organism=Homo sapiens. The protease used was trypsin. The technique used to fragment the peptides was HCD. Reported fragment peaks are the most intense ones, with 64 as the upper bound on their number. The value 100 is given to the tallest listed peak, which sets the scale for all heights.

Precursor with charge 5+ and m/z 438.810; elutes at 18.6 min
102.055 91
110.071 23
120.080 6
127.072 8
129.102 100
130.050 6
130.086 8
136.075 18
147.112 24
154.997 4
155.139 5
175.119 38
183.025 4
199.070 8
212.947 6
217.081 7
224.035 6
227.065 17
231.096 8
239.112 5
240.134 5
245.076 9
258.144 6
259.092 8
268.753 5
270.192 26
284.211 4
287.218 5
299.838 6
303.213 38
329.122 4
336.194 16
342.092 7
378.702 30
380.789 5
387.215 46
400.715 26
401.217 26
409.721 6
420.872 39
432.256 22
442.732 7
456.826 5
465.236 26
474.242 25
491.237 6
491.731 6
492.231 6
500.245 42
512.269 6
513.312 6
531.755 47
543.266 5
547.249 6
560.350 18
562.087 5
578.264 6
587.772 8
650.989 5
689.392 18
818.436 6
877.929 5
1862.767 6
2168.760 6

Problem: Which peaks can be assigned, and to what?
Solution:
- y1 +R, 175.119
- y2 +K, 303.213
- y3 +E, 432.256
- y4 +K, 560.350
- y5 +E, 689.392
- y6 +E, 818.436
- y6 2+, 409.721
- y7 2+ +E, 474.242
- y8 2+ +D, 531.755
- b2 +RL, 270.192
- b4 +KD, 513.312
- b6 2+ +QD, 378.702
- b7 2+ +Q, 442.732
- b8 2+ +D, 500.245
- y5-H2O 2+, 336.194
- y6-H2O 2+, 400.715
- y7-H2O 2+, 465.236
- b8-H2O 2+, 491.237
- b8-NH3 2+, 491.731
- internal DE-CO, 217.081
- internal DE-H2O, 227.065
- internal EE-CO, 231.096
- internal EK-H2O, 240.134
- internal DE, 245.076
- internal EK, 258.144
- internal EE, 259.092
- imm. E, 102.055
- y6-H2O 2+ 13C, 401.217
- b8-NH3 2+ 13C, 492.231

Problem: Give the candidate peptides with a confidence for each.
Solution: RLKDQDQDEDEEEKEKR
Posterior probability: 0.99

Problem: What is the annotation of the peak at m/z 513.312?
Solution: The ion observed at m/z 513.312 is b4. It represents the first 4 residues (RLKD), charge 1+.